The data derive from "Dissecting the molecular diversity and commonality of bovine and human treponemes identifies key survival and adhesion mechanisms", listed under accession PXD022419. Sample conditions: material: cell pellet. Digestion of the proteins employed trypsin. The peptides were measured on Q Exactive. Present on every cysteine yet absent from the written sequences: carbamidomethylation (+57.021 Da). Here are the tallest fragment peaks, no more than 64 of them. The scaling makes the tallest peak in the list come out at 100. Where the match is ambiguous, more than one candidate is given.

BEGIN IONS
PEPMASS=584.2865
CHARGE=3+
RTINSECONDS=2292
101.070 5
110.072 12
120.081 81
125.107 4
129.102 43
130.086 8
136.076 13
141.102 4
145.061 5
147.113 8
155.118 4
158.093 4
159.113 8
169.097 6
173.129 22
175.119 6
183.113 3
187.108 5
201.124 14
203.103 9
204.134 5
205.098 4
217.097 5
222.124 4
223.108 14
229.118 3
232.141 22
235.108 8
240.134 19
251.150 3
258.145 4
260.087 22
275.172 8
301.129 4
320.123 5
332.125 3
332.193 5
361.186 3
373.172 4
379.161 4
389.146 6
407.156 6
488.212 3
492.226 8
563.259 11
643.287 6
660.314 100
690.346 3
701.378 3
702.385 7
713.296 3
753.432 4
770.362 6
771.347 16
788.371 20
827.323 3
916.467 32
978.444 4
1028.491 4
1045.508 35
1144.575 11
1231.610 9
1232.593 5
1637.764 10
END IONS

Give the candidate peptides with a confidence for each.
LSGDFSVEKQPAMEGR
P(correct): 0.99

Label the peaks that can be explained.
m/z 101.07: Q immonium
m/z 120.08: F immonium
m/z 141.10: int(PA-CO)
m/z 145.06: int(SG)
m/z 158.09: y1-NH3
m/z 159.11: int(SV-CO)
m/z 169.10: int(PA)
m/z 173.13: a2
m/z 175.12: y1
m/z 183.11: b2-H2O
m/z 187.11: int(SV)
m/z 201.12: b2
m/z 217.10: int(FS-H2O)
m/z 229.12: int(VE)
m/z 232.14: y2
m/z 235.11: int(FS)
m/z 240.13: b3-H2O
m/z 258.15: b3
m/z 260.09: int(SGD)
m/z 320.12: int(GDF)
m/z 332.13: int(AME)
m/z 361.19: y3
m/z 373.17: b4
m/z 389.15: int(AMEG)
m/z 407.16: int(SGDF)
m/z 492.23: y4
m/z 563.26: y5
m/z 643.29: y6-NH3
m/z 660.31: y6
m/z 770.36: y7-H2O
m/z 771.35: y7-NH3
m/z 788.37: y7
m/z 916.47: y8
m/z 1028.49: y9-NH3
m/z 1045.51: y9
m/z 1144.58: y10
m/z 1231.61: y11
m/z 1637.76: y15